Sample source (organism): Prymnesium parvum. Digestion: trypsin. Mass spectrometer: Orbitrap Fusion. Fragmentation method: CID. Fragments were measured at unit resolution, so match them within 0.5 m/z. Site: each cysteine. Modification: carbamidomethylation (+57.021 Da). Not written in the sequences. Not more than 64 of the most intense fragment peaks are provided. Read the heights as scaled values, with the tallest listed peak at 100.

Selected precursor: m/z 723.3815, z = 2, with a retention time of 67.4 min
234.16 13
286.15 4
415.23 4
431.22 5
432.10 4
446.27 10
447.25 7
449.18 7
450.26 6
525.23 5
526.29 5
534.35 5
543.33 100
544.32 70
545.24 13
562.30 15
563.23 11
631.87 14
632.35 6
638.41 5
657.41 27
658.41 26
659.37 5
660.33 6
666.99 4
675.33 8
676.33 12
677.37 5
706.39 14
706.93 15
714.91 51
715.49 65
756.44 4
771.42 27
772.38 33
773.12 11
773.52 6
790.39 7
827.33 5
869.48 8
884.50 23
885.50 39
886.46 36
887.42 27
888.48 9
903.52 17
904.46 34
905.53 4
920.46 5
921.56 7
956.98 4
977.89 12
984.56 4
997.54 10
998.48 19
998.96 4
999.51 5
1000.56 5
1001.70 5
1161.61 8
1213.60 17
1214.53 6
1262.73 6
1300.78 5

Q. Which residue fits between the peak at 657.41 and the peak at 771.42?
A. Observed difference: 114.01. Matching residue: asparagine (N). Residue mass: 114.04.

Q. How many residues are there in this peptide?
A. 13 residues.

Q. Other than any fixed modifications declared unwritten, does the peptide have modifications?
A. None to report.

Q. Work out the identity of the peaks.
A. {"234.16": "y2", "446.27": "y4", "543.33": "y5", "657.41": "y6", "771.42": "y7", "884.50": "y8", "997.54": "y9", "666.99": "y12^2+", "286.15": "b3", "449.18": "b4", "562.30": "b5", "675.33": "b6", "903.52": "b8", "1000.56": "b9", "525.23": "y5-H2O", "526.29": "y5-NH3", "431.22": "b4-H2O", "772.38": "b7-NH3", "885.50": "b8-H2O", "534.35": "a5"}

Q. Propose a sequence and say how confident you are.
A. LATYILNNPPDSK
Confidence: 0.99